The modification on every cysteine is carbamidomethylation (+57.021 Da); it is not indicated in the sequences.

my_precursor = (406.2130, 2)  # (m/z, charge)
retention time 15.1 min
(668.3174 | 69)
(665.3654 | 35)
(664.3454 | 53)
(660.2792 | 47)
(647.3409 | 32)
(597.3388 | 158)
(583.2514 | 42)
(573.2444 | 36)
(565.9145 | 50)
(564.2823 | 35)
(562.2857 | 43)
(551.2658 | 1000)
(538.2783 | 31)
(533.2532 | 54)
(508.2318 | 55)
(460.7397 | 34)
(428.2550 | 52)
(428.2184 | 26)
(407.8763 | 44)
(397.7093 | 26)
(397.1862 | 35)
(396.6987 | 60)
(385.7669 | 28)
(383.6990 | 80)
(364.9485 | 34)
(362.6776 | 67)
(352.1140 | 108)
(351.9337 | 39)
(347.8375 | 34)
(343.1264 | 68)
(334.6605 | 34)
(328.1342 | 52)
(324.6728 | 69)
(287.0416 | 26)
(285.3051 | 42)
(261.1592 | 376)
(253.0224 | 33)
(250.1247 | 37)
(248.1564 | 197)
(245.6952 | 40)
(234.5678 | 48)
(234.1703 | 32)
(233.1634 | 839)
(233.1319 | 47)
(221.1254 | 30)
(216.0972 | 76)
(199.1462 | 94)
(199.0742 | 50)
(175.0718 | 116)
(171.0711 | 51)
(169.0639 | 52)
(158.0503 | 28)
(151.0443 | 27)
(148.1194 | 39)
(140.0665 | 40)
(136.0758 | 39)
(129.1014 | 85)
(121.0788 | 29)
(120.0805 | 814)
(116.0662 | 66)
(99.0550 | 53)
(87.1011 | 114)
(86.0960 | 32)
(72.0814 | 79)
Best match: FISESTK (uncertain, 60%)
Peak assignments:
551.27  y5
233.16  a2
120.08  F immonium
261.16  b2
248.16  y2
129.10  y1-H2O
533.25  y5-H2O
664.35  y6
86.10  L/I immonium

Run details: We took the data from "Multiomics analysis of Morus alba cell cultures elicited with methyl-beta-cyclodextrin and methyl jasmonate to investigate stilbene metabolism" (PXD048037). The sample under study is from Morus alba. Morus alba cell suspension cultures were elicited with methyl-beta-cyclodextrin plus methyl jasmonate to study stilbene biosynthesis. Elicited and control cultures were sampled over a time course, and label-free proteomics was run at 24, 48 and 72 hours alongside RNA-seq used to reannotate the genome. Digestion was done with trypsin. The instrument was 6550 iFunnel Q-TOF LC/MS, and the fragmentation method was CID.